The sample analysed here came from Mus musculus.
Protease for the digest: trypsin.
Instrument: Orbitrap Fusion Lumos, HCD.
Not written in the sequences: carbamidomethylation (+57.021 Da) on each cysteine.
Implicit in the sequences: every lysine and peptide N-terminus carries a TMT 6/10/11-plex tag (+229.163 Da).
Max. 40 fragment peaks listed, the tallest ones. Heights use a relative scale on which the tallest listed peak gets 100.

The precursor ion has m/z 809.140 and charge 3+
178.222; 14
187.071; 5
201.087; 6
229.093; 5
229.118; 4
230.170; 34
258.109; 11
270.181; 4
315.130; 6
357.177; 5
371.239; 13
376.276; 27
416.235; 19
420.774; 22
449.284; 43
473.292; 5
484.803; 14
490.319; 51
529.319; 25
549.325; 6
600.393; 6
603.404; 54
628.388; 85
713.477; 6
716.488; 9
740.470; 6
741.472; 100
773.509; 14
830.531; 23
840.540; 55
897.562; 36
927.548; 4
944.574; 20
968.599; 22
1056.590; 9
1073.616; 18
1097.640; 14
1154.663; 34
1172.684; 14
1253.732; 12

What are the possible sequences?
ADLVIVGAEGVVENGGIINK
Certainty: 0.99

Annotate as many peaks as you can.
  187.07 int(EG)
  201.09 int(AE)
  229.09 int(NGG)
  229.12 int(DL)
  230.17 whole tag
  258.11 int(GAE)
  270.18 int(IVG)
  315.13 int(GAEG)
  357.18 int(VGAE)
  376.28 y1
  416.24 b2
  473.29 y2-17
  490.32 y2
  529.32 b3
  600.39 a4
  603.40 y3
  628.39 b4
  713.48 a5
  716.49 y4
  741.47 b5
  773.51 y5
  830.53 y6
  840.54 b6
  897.56 b7
  927.55 y7-17
  944.57 y7
  968.60 b8
  1056.59 y8-17
  1073.62 y8
  1097.64 b9
  1154.66 b10
  1172.68 y9
  1253.73 b11

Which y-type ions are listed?
y1, y2, y3, y4, y5, y6, y7, y8 and y9.

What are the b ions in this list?
b2, b3, b4, b5, b6, b7, b8, b9, b10 and b11.